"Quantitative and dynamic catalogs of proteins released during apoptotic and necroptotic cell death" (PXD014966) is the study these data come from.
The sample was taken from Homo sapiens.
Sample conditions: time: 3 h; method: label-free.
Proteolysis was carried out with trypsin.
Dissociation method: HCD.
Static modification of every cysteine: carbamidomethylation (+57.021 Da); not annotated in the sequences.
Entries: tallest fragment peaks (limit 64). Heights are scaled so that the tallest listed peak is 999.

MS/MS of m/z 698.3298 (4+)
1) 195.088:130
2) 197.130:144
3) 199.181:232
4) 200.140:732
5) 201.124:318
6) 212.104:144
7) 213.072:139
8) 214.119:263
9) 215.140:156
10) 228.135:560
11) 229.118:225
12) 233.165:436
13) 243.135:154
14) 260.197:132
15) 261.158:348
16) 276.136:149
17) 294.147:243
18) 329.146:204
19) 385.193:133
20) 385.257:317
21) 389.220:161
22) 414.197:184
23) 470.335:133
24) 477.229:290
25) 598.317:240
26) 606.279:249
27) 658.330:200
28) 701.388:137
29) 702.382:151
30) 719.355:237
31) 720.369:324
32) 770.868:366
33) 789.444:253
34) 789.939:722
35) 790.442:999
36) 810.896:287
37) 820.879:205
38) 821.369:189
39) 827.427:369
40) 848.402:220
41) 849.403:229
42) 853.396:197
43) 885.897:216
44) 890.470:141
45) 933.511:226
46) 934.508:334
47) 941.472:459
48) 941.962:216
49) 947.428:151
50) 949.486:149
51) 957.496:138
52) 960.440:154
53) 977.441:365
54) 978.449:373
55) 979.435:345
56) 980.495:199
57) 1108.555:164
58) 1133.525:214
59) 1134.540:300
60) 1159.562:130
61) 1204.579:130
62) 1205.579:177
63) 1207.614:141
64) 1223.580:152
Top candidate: LFQPSFLGMESCGIHETTFNSIM(ox)K
Confidence: likely
Observed mass: 2789.290 Da
Peak annotations:
a2 233.17
b2 261.16
y2-H2O 276.14
y2 294.15
b3 389.22
y4-NH3 477.23
b6 720.37
y14^2+ 820.88
b8 890.47
y17-CH4SO^2+ 947.43
y17^2+ 979.44
b10-NH3 1133.53
y10-H2O 1205.58
y10 1223.58